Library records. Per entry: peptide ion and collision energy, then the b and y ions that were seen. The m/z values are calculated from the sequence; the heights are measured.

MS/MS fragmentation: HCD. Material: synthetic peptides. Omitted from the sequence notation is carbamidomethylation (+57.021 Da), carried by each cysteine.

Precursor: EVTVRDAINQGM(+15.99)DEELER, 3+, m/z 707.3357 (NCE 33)
> 175.1190 <380> "y1"
> 229.1183 <170> "b2"
> 304.1616 <230> "y2"
> 330.1660 <50> "b3"
> 386.2034 <20> "b7++"
> 417.2456 <360> "y3"
> 469.2002 <70> "y7++"
> 497.7109 <20> "y8++"
> 546.2882 <520> "y4"
> 563.7962 <50> "b10++"
> 585.3355 <70> "b5"
> 592.3069 <60> "b11++"
> 618.7617 <20> "y10++"
> 675.3308 <650> "y5"
> 700.3624 <150> "b6"
> 771.3995 <630> "b7"
> 790.3577 <1000> "y6"
> 846.3863 <90> "y14++"
> 884.4836 <720> "b8"
> 895.9205 <80> "y15++"
> 937.3931 <310> "y7"
> 946.4443 <490> "y16++"
> 994.4146 <720> "y8"
> 998.5266 <540> "b9"
> 1122.4731 <90> "y9"
> 1126.5851 <130> "b10"
> 1183.6066 <70> "b11"
> 1236.5161 <100> "y10"

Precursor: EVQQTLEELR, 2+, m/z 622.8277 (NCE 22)
> 175.1190 <220> "y1"
> 229.1183 <190> "b2"
> 288.2030 <250> "y2"
> 357.1768 <220> "b3"
> 380.7136 <20> "y6++"
> 417.2456 <390> "y3"
> 444.7429 <80> "y7++"
> 485.2354 <100> "b4"
> 508.7722 <1000> "y8++"
> 546.2882 <840> "y4"
> 558.3064 <60> "y9++"
> 586.2831 <130> "b5"
> 659.3723 <730> "y5"
> 699.3672 <50> "b6"
> 760.4199 <920> "y6"
> 828.4098 <40> "b7"
> 888.4785 <780> "y7"
> 957.4524 <30> "b8"
> 1016.5371 <380> "y8"
> 1070.5364 <30> "b9"

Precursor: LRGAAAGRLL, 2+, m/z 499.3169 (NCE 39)
> 132.1019 <70> "y1"
> 245.1860 <60> "y2"
> 270.1924 <90> "b2"
> 327.2139 <20> "b3"
> 377.2275 <310> "b8++"
> 398.2510 <30> "b4"
> 433.7696 <30> "b9++"
> 442.7749 <1000> "y9++"
> 458.3085 <50> "y4"
> 469.2881 <120> "b5"
> 529.3456 <90> "y5"
> 540.3253 <130> "b6"
> 597.3467 <130> "b7"
> 600.3828 <130> "y6"
> 671.4199 <80> "y7"
> 728.4413 <600> "y8"

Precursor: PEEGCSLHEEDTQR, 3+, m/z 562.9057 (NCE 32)
> 175.1190 <260> "y1"
> 227.1026 <660> "b2"
> 303.1775 <40> "y2"
> 356.1452 <140> "b3"
> 404.2252 <380> "y3"
> 455.6898 <100> "b8++"
> 457.7018 <500> "y7++"
> 514.2438 <80> "y8++"
> 519.2521 <200> "y4"
> 557.7598 <100> "y9++"
> 637.7751 <120> "y10++"
> 642.2458 <80> "b11++"
> 648.2947 <360> "y5"
> 660.2294 <60> "b6"
> 666.2859 <540> "y11++"
> 730.8072 <880> "y12++"
> 773.3134 <80> "b7"
> 777.3373 <720> "y6"
> 795.3284 <1000> "y13++"
> 914.3962 <540> "y7"
> 1027.4803 <120> "y8"
> 1114.5123 <80> "y9"

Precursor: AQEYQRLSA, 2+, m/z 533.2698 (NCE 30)
> 177.0870 <110> "y2"
> 200.1030 <640> "b2"
> 329.1456 <160> "b3"
> 388.6879 <50> "b6++"
> 446.2722 <120> "y4"
> 488.7460 <180> "b8++"
> 497.7513 <40> "y8++"
> 574.3307 <170> "y5"
> 737.3940 <360> "y6"
> 776.3686 <50> "b6"
> 866.4366 <1000> "y7"
> 889.4526 <50> "b7"